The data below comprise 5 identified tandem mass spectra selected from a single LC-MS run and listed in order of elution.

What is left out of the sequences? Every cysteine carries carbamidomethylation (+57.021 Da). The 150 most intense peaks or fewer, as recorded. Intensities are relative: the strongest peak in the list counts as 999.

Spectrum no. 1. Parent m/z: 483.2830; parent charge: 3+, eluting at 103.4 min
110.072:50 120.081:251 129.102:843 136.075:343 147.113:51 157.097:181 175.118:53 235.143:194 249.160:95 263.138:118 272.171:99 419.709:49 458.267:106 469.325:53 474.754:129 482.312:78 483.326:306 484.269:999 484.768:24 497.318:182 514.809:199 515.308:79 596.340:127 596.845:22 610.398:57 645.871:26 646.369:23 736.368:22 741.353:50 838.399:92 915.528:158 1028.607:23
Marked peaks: 147.113: y(1) +K, 915.528: y(9), 458.267: y(9)++, 1028.607: y(10) +L, 514.809: y(10)++, 596.340: y(11)++ +Y, 645.871: y(12)++ +V, 157.097: b(2) +GV, 129.102: a(2), 235.143: int. VY-CO, 263.138: int. VY, 136.075: immonium Y, 515.308: y(10)++ M+1, 596.845: y(11)++ M+1, 646.369: y(12)++ M+1
Peptide call: GVVYLGAGKVEVQK via the M+1 peak, probability 0.90
Calculated monoisotopic mass: 1445.8242 Da
Intensity explained: 49%
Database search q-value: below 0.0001
Protein: Formaldehyde dehydrogenase (fdhA, Q88R06)
Location: 6-19
Protein's organism: Pseudomonas putida
Neutral mass: 1446.827 Da (M+1 peak)

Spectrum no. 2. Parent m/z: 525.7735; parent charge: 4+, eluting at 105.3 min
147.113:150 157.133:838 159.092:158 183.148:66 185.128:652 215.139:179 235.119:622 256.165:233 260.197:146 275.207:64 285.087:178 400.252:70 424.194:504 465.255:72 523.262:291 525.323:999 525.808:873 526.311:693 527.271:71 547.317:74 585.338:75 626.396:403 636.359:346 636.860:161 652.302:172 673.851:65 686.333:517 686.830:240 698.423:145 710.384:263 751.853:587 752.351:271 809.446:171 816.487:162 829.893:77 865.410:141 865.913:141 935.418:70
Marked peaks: 686.333: y(13)++, 751.853: y(14)++ +M, 829.893: y(16)++ +GV, 865.410: y(17)++ +A, 185.128: b(2) +AL, 256.165: b(3) +A, 157.133: a(2), 686.830: y(13)++ M+1, 752.351: y(14)++ M+1, 865.913: y(17)++ M+1
Peptide call: ALAIAGVMGGEHSGVNTEKTR via the M+2 peak, probability 0.90
Calculated monoisotopic mass: 2097.0637 Da
Intensity explained: 34%
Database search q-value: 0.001
Protein: Phenylalanine--tRNA ligase beta subunit (pheT, Q88K22)
Location: 309-329
Protein's organism: Pseudomonas putida
Neutral mass: 2099.065 Da (M+2 peak)

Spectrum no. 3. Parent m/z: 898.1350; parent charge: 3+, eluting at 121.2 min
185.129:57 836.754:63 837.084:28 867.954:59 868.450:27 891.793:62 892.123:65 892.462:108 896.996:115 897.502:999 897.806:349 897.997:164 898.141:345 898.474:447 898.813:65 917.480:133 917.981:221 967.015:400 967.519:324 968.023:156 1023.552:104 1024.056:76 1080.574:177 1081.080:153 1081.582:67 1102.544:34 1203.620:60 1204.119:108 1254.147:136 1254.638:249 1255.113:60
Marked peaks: 867.954: y(15)++, 917.480: y(16)++ +V, 967.015: y(17)++ +V, 1023.552: y(18)++ +I, 1080.574: y(19)++ +N, 1203.620: y(21)++ +DM, 1254.147: y(22)++ +T, 185.129: b(2) +AL, 891.793: prec-H2O+++, 897.806: prec+++, 868.450: y(15)++ M+1, 892.123: prec-H2O+++ M+1, 892.462: prec-H2O+++ M+2, 898.141: prec+++ M+1, 898.474: prec+++ M+2, 898.813: prec+++ M+3, 917.981: y(16)++ M+1, 967.519: y(17)++ M+1, 968.023: y(17)++ M+2, 1024.056: y(18)++ M+1, 1081.080: y(19)++ M+1, 1081.582: y(19)++ M+2, 1204.119: y(21)++ M+1, 1254.638: y(22)++ M+1
Peptide call: ALTDMNIVVAERVPLHTGHNPHNR via the M+1 peak, probability 0.90
Calculated monoisotopic mass: 2690.3823 Da
Intensity explained: 73%
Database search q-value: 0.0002
Protein: GTP cyclohydrolase-2 (ribA, Q88QH1)
Location: 157-180
Protein's organism: Pseudomonas putida
Neutral mass: 2691.383 Da (M+1 peak)

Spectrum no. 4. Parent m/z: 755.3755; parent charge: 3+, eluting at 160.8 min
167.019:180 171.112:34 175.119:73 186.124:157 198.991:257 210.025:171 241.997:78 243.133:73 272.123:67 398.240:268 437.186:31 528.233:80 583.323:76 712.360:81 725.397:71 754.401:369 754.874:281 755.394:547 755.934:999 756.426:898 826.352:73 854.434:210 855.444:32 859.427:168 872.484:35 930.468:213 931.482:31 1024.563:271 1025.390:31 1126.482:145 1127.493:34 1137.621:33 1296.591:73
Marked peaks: 725.397: y(7), 854.434: y(8) +E, 1137.621: y(11) +LGI, 528.233: b(9)++, 1126.482: b(10) +A, 1296.591: b(12) +LG, 186.124: y(2)-H2O, 855.444: y(8) M+1, 1127.493: b(10) M+1
Peptide call: NNEFDHANLALGIEEAHALGK via the M+1 peak, probability 0.90
Calculated monoisotopic mass: 2262.1029 Da
Intensity explained: 14%
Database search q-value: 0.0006
Protein: Peptidase (yegQ, Q88KT3)
Location: 25-45
Protein's organism: Pseudomonas putida
Neutral mass: 2263.105 Da (M+1 peak)

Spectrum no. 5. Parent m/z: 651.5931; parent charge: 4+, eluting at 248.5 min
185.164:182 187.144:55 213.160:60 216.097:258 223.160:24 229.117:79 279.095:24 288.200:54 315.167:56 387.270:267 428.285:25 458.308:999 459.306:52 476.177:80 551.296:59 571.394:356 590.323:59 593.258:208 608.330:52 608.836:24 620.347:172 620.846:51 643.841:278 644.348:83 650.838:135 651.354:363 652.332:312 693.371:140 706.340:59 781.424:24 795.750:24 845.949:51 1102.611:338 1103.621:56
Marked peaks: 288.200: y(2) +LR, 387.270: y(3) +V, 458.308: y(4) +A, 571.394: y(5) +I, 1102.611: y(10), 620.347: y(11)++ +H, 279.095: b(2) +YD, 593.258: b(5) +SQV, 706.340: b(6) +L, 476.177: b(4)-H2O, 650.838: prec++++, 185.164: int. VL-CO, 213.160: int. VL, 216.097: int. SQ, 229.117: int. VE, 315.167: int. SQV, 620.846: y(11)++ M+1, 1103.621: y(10) M+1
Peptide call: YDSQVLVEQWIHGPEFTIAVLR via the M+3 peak, probability 0.85
Calculated monoisotopic mass: 2599.3435 Da
Intensity explained: 68%
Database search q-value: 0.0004
Protein: D-alanine--D-alanine ligase B (ddlB, Q88N74)
Location: 181-202
Protein's organism: Pseudomonas putida
Neutral mass: 2602.343 Da (M+3 peak)

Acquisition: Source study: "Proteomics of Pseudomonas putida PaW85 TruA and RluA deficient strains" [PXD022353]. The biological material was derived from Pseudomonas putida KT2440. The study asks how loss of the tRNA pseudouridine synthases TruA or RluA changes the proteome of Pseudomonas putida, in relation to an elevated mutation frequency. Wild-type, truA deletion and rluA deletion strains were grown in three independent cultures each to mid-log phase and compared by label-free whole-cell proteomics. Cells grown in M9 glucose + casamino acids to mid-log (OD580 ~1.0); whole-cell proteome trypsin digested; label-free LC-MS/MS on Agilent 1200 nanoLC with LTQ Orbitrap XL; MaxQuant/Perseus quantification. The sample: strain: PaW85 (KT2440 isogenic); material: whole cells; genotype: truA deletion; medium: M9 glucose + casamino acids; time: mid-log phase. The proteins were cleaved with trypsin. Analysis was carried out on LTQ Orbitrap XL.